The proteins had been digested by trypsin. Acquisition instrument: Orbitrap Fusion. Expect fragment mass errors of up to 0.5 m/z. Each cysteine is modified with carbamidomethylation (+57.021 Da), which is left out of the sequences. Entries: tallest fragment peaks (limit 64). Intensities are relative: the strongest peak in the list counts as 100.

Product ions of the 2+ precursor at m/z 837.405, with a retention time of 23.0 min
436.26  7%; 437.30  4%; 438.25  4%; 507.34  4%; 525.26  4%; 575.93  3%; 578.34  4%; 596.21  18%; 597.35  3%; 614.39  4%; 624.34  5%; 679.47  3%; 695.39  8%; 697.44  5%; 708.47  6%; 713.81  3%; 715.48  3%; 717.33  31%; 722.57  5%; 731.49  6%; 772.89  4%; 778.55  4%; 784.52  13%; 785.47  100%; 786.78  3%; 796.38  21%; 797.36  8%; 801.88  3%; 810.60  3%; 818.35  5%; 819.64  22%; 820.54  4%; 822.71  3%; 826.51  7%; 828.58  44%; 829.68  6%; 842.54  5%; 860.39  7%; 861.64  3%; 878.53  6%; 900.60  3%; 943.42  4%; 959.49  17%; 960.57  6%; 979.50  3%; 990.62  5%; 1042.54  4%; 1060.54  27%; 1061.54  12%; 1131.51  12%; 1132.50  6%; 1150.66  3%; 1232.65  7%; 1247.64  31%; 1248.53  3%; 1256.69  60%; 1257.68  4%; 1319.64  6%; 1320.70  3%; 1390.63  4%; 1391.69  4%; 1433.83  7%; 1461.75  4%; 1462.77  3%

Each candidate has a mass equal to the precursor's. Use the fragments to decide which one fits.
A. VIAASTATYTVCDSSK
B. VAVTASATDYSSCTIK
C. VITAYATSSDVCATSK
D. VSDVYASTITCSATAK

Select A (VIAASTATYTVCDSSK).

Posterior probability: 99%
Assigned peaks:
ion	m/z
y_4	436.26
y_5-H2O	578.34
y_5	596.21
b_7	614.39
y_6	695.39
b_8-H2O	697.44
b_8	715.48
y_14^2	731.49
y_7	796.38
y_7 13C	797.36
precursor-H2O^2	828.58
b_9	878.53
y_8	959.49
y_8 13C	960.57
b_10	979.50
y_9-H2O	1042.54
y_9	1060.54
y_9 13C	1061.54
y_10	1131.51
y_10 13C	1132.50
y_11	1232.65
y_12	1319.64
y_12 13C	1320.70
y_13	1390.63
y_13 13C	1391.69
y_14	1461.75
y_14 13C	1462.77